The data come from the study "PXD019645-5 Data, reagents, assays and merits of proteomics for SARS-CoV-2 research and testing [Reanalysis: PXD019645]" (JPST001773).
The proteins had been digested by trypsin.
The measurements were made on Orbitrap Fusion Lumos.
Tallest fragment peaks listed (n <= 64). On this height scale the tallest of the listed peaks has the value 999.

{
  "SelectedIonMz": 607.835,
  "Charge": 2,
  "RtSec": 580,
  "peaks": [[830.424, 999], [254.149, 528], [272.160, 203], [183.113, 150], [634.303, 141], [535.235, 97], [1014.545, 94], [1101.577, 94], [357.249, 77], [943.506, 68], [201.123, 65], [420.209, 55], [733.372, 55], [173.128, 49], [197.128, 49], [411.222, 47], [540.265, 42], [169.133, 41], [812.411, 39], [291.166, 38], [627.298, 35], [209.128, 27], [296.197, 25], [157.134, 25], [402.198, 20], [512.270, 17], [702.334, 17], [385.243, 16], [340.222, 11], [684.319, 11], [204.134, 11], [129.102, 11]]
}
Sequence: ISALPVVDESGK (confident, 99%)
PTMs: none; Molecular formula: C53H91N13O19; Theoretical neutral mass: 1213.6554 Da; Matched intensity: 97%; Bonds covered: 10 of 11; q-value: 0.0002; Order taken from the database: G11-K12
Fragment matches: y1-H2O = 129.102 | internal PV-CO = 169.133 | a2 = 173.128 | b2-H2O = 183.113 | internal PV = 197.128 | b2 = 201.123 | y2 = 204.134 | b3-H2O = 254.149 | b3 = 272.160 | y3 = 291.166 | internal PVV = 296.197 | a4 = 357.249 | b4 = 385.243 | y4-H2O = 402.198 | internal PVVD = 411.222 | y4 = 420.209 | y5 = 535.235 | internal PVVDE = 540.265 | internal PVVDES = 627.298 | y6 = 634.303 | y7 = 733.372 | y8-H2O = 812.411 | y8 = 830.424 | y9 = 943.506 | y10 = 1014.545 | y11 = 1101.577